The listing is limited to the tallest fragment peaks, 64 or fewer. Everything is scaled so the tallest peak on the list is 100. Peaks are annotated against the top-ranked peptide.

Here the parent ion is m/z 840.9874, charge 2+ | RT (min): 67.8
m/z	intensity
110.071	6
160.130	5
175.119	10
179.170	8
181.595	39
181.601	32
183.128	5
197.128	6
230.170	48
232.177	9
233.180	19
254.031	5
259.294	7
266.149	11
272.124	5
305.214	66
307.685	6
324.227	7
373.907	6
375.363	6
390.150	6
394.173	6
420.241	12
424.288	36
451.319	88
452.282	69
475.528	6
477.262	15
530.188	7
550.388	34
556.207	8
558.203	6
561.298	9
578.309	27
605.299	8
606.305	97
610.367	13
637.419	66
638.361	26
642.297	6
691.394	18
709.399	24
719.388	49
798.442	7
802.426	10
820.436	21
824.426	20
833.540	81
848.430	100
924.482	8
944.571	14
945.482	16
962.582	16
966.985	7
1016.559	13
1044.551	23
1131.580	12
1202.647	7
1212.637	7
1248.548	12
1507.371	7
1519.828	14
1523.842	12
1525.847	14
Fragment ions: 197.128 (internal-PV); 305.214 (cleaved tag); 420.241 (b1); 451.319 (y1); 477.262 (b2); 550.388 (y2); 578.309 (a3); 606.305 (b3); 637.419 (y3); 691.394 (a4); 719.388 (b4); 820.436 (a5); 833.540 (y5); 848.430 (b5); 944.571 (y6-H2O); 945.482 (b6); 962.582 (y6); 1016.559 (a7); 1044.551 (b7); 1131.580 (b8); 1212.637 (b9-H2O)
What it could be:
#1 [+304.2071]-S[+27.9949]GEIEPVSVK[+304.2071] [fairly high, 90%]
Modified residues: a TMTpro tag on the N-terminus, formylation on S1 and a TMTpro tag on K10
Precursor error: +0.7 ppm
Share of listed intensity explained: 57%
Observed mass: 1679.960 Da
Stretches of unproven order: none

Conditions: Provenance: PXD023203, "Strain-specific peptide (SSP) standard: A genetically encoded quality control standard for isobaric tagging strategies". The analysed material came from Mus musculus. Sample conditions: material: liver; mixed channels: liver from 8 mouse strains (129S1/SvImJ, A/J, C57BL/6J, CAST/EiJ, NOD/ShiLtJ, NZO/HlLtJ, PWK/PhJ, WSB/EiJ). Digested with trypsin. Spectra from Orbitrap Eclipse, fragmentation method HCD.